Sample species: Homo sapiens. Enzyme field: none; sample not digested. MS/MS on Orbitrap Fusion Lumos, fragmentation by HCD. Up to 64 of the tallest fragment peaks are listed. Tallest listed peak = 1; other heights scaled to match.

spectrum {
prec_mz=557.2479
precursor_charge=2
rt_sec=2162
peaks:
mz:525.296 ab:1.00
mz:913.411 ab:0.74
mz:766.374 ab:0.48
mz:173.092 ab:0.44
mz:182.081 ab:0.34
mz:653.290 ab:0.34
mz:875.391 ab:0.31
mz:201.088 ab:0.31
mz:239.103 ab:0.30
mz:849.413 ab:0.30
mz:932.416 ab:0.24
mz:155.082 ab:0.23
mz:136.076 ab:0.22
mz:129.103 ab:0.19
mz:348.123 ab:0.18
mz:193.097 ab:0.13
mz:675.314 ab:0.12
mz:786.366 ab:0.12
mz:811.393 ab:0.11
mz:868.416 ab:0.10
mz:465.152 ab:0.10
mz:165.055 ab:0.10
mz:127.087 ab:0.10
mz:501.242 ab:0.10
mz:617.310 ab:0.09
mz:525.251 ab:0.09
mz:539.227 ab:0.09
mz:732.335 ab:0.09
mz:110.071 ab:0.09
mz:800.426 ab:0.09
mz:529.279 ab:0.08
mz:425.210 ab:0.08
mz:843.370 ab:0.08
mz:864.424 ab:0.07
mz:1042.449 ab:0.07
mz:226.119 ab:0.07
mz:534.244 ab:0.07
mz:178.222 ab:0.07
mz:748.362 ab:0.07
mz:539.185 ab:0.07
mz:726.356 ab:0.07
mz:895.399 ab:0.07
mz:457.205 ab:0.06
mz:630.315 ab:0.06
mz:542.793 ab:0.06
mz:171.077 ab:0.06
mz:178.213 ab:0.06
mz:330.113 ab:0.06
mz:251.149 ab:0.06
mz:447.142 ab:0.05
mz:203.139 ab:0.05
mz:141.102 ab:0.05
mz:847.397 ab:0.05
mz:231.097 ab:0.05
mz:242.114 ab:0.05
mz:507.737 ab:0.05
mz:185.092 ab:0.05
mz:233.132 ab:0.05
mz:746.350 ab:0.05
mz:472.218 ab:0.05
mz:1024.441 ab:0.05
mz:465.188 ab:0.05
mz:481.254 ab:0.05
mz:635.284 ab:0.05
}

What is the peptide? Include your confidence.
{"AEM(ox)IREEGY": "99%"}

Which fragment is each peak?
136.076 is imm(Y), 173.092 is a2, 182.081 is y1, 201.088 is b2, 239.103 is y2, 330.113 is b3-H2O, 348.123 is b3, 425.210 is y7-CH4SO^2, 457.205 is y7^2, 472.218 is internal-REEG, 525.251 is precursor-CH4SO^2, 617.310 is b5, 635.284 is y5-H2O, 653.290 is y5, 746.350 is b6, 748.362 is y6-H2O, 766.374 is y6, 811.393 is b7-CH4SO, 847.397 is a7, 849.413 is y7-CH4SO, 868.416 is b8-CH4SO, 875.391 is b7, 895.399 is y7-H2O, 913.411 is y7, 932.416 is b8, 1024.441 is y8-H2O, 1042.449 is y8

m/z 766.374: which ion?
m/z 766.374 is identified as y6, representing the last 6 residues (IREEGY), charge 1+.

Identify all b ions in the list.
b2, b3, b5, b6, b7 and b8.

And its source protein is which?
N-acylneuraminate cytidylyltransferase (CMAS, Q8NFW8), residues 158 to 166.